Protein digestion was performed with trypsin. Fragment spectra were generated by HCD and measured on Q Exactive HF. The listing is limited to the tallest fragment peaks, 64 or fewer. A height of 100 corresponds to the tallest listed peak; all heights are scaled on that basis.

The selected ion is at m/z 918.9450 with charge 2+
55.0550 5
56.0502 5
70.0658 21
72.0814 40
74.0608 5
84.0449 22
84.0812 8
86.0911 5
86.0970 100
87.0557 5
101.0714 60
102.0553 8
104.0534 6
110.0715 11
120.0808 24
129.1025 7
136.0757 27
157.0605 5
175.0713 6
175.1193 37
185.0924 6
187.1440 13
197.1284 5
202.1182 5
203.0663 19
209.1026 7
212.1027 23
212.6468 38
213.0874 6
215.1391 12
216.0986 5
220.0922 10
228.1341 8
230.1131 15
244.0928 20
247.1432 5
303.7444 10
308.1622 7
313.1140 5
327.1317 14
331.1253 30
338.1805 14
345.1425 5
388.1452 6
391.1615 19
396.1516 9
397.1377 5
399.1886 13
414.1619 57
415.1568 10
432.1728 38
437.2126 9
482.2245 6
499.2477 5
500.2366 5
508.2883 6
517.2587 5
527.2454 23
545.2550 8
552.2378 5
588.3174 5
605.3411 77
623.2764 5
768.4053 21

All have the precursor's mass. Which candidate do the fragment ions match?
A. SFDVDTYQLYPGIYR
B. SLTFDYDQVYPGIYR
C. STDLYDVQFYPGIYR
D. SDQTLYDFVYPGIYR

D; SDQTLYDFVYPGIYR. The counts of b and y ions that match are 5 for A, 5 for B, 5 for C and 9 for D.

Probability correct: 0.99
Fragment annotation:
y1 175.1193
y2 338.1805
y4 508.2883
y5 605.3411
y6 768.4053
b2 203.0663
b3 331.1253
b4 432.1728
b5 545.2550
y5-17 588.3174
b3-18 313.1140
b4-18 414.1619
b5-18 527.2454
a2 175.0713
a5 517.2587
internal-TL-28 187.1440
internal-TL-18 197.1284
internal-QT-28 202.1182
internal-QT-18 212.1027
internal-TL 215.1391
internal-DQ-28 216.0986
internal-QT 230.1131
internal-DQ 244.0928
internal-FV 247.1432
internal-DQT-18 327.1317
internal-DQT 345.1425
imm. P 70.0658
imm. V 72.0814
imm. T 74.0608
imm. Q-17 84.0449
imm. L/I 86.0970
imm. Q 101.0714
imm. F 120.0808
imm. Y 136.0757